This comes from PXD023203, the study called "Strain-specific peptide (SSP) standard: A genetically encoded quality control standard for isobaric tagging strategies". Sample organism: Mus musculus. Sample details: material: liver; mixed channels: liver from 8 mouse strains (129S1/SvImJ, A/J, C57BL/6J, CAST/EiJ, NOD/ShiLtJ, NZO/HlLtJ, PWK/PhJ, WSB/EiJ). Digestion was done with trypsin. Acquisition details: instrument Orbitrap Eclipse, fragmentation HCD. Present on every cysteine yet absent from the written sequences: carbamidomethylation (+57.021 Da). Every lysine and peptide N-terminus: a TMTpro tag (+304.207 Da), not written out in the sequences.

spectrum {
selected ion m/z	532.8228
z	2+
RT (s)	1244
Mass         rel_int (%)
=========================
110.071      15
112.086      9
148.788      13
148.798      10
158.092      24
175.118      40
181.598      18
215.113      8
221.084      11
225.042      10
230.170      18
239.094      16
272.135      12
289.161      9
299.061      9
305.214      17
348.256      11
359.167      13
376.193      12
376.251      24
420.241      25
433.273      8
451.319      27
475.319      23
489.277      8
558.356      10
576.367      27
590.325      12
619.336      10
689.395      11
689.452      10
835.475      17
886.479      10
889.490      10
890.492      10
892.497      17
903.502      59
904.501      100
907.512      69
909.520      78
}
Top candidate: AVTLSGGR
How sure: firm, 99%
Modifications: only the fixed ones
Calculated monoisotopic mass: 1063.6310 Da
Precursor error: -0.0 ppm
Intensity explained: 33%
Protein: Tetratricopeptide repeat protein 36 (Ttc36, Q8VBW8)
Location: 108-115
Taxon: Mus musculus
Order not fixed by the main ion series: none
Interpreted peaks:
  112.086 Imm-R-NH3
  158.092 y1-NH3
  175.118 y1
  215.113 y2-NH3
  272.135 y3-NH3
  289.161 y3
  305.214 whole tag
  348.256 a1
  359.167 y4-NH3
  376.193 y4
  376.251 b1
  475.319 b2
  489.277 y5
  558.356 b3-H2O
  576.367 b3
  590.325 y6
  689.395 y7
  689.452 b4